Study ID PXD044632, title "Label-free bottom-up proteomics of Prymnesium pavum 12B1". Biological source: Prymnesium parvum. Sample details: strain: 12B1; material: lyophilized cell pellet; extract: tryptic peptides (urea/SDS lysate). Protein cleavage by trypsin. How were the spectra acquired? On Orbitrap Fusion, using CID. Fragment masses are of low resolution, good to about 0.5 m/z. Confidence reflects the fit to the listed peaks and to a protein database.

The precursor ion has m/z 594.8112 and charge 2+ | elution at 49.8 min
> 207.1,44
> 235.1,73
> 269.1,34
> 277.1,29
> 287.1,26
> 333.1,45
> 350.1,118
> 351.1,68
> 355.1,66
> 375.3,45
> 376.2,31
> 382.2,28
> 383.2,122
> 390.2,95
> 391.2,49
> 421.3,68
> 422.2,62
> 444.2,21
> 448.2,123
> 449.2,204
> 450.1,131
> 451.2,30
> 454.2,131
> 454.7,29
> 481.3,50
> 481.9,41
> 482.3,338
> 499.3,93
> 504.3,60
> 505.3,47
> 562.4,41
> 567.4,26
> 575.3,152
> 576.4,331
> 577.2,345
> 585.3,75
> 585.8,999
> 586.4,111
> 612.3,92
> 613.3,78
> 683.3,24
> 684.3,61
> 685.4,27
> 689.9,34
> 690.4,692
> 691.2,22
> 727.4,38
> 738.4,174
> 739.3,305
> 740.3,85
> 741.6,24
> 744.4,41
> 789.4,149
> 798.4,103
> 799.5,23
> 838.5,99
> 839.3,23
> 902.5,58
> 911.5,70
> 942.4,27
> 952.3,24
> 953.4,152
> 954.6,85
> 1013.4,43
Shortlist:
#1 QGTLVLEDGTR, probability 0.99
Mass error: -5.7 ppm
Bond coverage: 6 of 10
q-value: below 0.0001
Precursor neutral mass: 1187.608 Da
Residues whose order the peaks leave open: Q1-T3, G9-R11
Peak identities: y3 +GTR (333.1); y4 +D (448.2); y5 +E (577.2); y6 +L (690.4); y7 +V (789.4); y8 +L (902.5); b3 +QGT (287.1); b5 +LV (499.3); b6 +L (612.3); b7 +E (741.6); b3-H2O (269.1); b4-H2O (382.2); b4-NH3 (383.2); b5-H2O (481.3); b5-NH3 (482.3); b8-H2O (838.5); parent-H2O^2 (585.8); b8-H2O M+1 (839.3)